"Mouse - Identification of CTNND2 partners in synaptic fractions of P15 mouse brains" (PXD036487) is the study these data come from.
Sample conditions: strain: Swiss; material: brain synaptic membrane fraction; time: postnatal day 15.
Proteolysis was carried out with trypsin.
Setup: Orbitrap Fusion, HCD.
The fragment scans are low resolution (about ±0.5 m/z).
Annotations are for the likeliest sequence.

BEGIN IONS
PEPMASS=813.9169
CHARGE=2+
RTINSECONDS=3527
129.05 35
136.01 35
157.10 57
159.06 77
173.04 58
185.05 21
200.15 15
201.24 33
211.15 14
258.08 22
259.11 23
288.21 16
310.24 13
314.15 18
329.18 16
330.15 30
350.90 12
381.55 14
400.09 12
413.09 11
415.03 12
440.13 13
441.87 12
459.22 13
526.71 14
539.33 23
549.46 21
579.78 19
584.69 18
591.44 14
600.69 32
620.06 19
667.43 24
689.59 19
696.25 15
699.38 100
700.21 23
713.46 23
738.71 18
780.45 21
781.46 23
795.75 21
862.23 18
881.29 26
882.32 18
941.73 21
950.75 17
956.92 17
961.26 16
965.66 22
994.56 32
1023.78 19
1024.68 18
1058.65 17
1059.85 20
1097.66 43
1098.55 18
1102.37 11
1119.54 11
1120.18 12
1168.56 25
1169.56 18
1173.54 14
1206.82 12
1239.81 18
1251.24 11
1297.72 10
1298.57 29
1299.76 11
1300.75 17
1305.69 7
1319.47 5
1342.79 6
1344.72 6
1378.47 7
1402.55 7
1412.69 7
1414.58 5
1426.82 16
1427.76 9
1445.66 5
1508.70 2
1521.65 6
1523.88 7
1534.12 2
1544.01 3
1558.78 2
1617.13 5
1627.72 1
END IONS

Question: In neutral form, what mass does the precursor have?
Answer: Mass (neutral) 1625.819 Da, computed as (m/z − 1.00728) × 2.

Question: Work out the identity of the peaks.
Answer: {"y(4)": 539.33, "y(5) +Q": 667.43, "y(6) +L": 780.45, "y(7) +T": 881.29, "y(8) +L": 994.56, "y(9) +C": 1097.66, "y(9)²⁺": 549.46, "y(10) +A": 1168.56, "y(11) +E": 1297.72, "y(12) +E": 1426.82, "b(2) +SI": 201.24, "b(3) +E": 330.15, "b(4) +E": 459.22, "y(1)-H2O": 157.10, "y(13)-H2O": 1521.65, "a(2)": 173.04, "y(7) 13C": 882.32, "y(9) 13C": 1098.55, "y(10) 13C": 1169.56, "y(12) 13C": 1427.76}

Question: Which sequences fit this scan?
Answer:
1. SIEEACLTLQHLNR - 0.99